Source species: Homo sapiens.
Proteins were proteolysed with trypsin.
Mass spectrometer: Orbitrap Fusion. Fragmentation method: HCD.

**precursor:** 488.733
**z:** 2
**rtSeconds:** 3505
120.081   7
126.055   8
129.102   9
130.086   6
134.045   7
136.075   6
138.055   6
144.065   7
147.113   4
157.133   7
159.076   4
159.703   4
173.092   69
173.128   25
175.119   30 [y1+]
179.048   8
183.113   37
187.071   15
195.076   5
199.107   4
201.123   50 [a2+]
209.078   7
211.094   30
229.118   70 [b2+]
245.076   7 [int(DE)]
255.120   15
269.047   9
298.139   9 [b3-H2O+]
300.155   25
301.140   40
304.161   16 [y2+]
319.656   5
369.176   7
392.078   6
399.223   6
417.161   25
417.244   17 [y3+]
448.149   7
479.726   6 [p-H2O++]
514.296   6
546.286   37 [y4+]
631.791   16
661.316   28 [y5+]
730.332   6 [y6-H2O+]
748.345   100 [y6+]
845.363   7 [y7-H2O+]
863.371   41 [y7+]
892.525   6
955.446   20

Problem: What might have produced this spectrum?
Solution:
* LDSDELER [confident, 99%]

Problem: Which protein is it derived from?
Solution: RNA-binding protein 39 (RBM39, Q14498), residues 339 to 346.

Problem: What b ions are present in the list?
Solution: b2.

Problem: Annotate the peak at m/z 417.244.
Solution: Assignment for m/z 417.244: y3+, i.e. the last 3 residues (LER), charge 1+.

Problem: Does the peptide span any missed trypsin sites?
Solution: No, none.